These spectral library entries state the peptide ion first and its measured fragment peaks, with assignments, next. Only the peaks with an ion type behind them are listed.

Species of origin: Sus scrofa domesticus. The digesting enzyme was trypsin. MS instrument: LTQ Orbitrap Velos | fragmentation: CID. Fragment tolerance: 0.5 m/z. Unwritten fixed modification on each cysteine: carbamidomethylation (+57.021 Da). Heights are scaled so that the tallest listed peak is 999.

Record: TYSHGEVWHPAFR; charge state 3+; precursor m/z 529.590
237.16   349 a2
265.15   53 b2
441.74   300 y11(3+)
457.00   94 y7(2+)
480.86   462 b8(2+)
489.35   73 b4
490.32   999 y4
491.31   259 y4 M+1
549.63   236 b9(2+) or y9(2+)
618.54   174 y10(2+)
627.41   56 y5
662.03   500 y11(2+)
912.61   37 y7
960.40   49 b8
1098.66   35 y9
Estimated confidence: 99%

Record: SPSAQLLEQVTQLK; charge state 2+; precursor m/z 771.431
254.20   108 b3-H2O
343.23   92 b4
370.32   60 y3-H2O
454.16   124 b5-NH3
471.24   294 b5
489.31   686 y4
490.33   118 y4 M+1
584.37   296 b6
588.43   277 y5
679.40   113 b7-H2O or y12(2+)
697.45   151 b7
698.42   161 y6-H2O
716.53   488 y6
717.53   105 y6 M+1
728.15   151 y13(2+)
826.39   61 b8
827.47   200 y7-H2O
845.56   639 y7
846.55   116 y7 M+1
940.60   77 y8-H2O
958.64   999 y8
959.77   368 y8 M+1
1053.51   200 b10
1071.65   453 y9
1072.54   154 y9 M+1
1137.67   103 b11-NH3
1154.52   98 b11
1199.79   465 y10
1200.78   157 y10 M+1
1254.79   71 a12
1270.64   156 y11
1282.60   137 b12
1339.88   62 y12-H2O
1377.78   65 b13-H2O
1395.78   184 b13
1396.92   104 b13 M+1
Estimated confidence: 99%

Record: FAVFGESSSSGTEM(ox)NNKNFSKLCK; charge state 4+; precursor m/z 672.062
191.14   22 a2
219.26   209 b2
318.28   92 b3
522.51   20 b5
633.44   24 b6-H2O
716.15   92 y19-H2O(3+)
720.52   42 b7-H2O
741.45   406 y20(3+)
790.42   999 y21(3+)
823.43   373 y22(3+)
844.20   48 y14(2+)
887.73   107 y15(2+)
931.11   41 y16(2+)
1111.38   82 y20(2+)
Estimated confidence: 98%

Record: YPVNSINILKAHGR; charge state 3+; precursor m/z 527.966
233.18   216 a2
261.40   404 b2
360.34   94 b3
369.40   199 y3
440.32   592 y4
473.88   971 y13(3+)
555.29   333 y10(2+)
568.44   480 y5
569.48   52 y5 M+1
612.14   861 y11(2+)
661.60   999 y12(2+)
681.54   196 y6
704.43   155 b13(2+)
710.05   370 y13(2+)
Estimated confidence: 99%

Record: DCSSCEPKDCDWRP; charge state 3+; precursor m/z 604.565
272.19   105 y2
276.14   201 b2
454.91   91 y10(3+)
458.23   324 y3
459.32   123 y3 M+1
537.52   169 y8(2+)
573.24   78 y4
681.97   130 y10(2+)
725.54   325 y11(2+)
759.88   89 y12-H2O(2+)
768.97   999 y12(2+)
1073.58   59 y8
Estimated confidence: 99%